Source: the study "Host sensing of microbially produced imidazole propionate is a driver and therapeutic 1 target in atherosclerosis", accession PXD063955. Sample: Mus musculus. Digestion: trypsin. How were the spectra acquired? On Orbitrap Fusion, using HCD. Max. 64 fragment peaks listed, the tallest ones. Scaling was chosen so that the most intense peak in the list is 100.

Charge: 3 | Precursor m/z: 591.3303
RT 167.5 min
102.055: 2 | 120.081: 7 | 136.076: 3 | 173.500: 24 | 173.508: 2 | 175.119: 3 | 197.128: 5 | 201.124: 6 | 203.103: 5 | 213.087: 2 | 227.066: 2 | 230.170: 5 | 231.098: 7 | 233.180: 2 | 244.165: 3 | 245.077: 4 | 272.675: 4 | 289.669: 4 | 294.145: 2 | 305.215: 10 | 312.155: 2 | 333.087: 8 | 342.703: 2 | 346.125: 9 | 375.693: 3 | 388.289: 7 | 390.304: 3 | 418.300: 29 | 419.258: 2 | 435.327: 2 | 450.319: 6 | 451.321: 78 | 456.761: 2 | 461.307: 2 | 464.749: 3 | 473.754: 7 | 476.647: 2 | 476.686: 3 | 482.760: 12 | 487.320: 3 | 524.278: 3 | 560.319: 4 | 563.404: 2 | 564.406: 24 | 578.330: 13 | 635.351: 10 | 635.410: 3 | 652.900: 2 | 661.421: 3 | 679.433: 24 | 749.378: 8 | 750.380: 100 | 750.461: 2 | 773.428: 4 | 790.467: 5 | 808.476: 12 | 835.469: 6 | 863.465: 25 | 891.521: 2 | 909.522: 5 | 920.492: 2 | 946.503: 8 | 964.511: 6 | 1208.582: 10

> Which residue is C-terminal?
Lysine, i.e. K.

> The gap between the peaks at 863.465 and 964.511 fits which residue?
With a residue mass of 101.048, threonine (T) matches the gap of 101.046.

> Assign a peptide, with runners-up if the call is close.
[+304.2071]-LC[+57.0215]GDLTEDLK[+304.2071]
Estimated probability: 0.99

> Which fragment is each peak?
mz,ion
102.055,Imm-E
203.103,internal TE-CO
213.087,internal TE-H2O
227.066,internal ED-H2O
231.098,internal TE
245.077,internal ED
305.215,cleaved tag
333.087,internal C[+57.0215]GD
346.125,internal TED
390.304,a1
418.300,b1
451.321,y1
560.319,b2-H2O
564.406,y2
578.330,b2
635.351,b3
661.421,y3-H2O
679.433,y3
750.380,b4
790.467,y4-H2O
808.476,y4
835.469,a5
863.465,b5
891.521,y5-H2O
909.522,y5
946.503,b6-H2O
964.511,b6
1208.582,b8

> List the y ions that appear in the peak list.
y1, y2, y3, y4 and y5.